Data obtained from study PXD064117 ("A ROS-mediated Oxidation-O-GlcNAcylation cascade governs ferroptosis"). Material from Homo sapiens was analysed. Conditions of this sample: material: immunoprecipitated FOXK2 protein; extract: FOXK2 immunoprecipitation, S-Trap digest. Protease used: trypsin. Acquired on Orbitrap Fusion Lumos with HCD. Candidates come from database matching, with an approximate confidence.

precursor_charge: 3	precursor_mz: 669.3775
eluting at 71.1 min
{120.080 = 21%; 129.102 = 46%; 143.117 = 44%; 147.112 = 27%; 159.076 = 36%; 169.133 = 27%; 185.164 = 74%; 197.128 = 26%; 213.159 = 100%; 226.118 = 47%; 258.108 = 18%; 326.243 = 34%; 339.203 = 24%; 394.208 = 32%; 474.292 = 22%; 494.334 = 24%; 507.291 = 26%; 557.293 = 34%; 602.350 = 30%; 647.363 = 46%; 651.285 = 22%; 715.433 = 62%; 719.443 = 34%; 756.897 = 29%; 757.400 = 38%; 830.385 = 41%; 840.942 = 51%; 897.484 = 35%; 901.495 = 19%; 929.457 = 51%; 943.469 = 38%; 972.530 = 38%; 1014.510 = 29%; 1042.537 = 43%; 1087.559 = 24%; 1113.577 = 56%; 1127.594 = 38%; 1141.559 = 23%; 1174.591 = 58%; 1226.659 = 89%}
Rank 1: LVLPAPQISDAE[Carbamidomethyl]LQEVVK
Reliability: 0.90
PTMs: carbamidomethylation on E12
Molecular formula: C90H152N22O29
Precursor mass error: +0.6 ppm
Order taken from the database: L1-V2, P4-A5, P6-Q7, E15-V17
Fragment assignments: 213.159: b2; 185.164: a2; 715.433: y6; 1174.591: y10; 840.942: y15^2+; 226.118: internal-PQ; 129.102: y1-18; 972.530: y8; 757.400: y13^2+ isotope; 897.484: y16^2+; 719.443: b7; 326.243: b3; 394.208: internal-PAPQ; 602.350: y5; 756.897: y13^2+; 147.112: y1; 507.291: internal-PAPQI; 339.203: internal-PQI; 494.334: b5; 1087.559: y9; 474.292: y4; 901.495: y7; 258.108: internal-AE[Carbamidomethyl]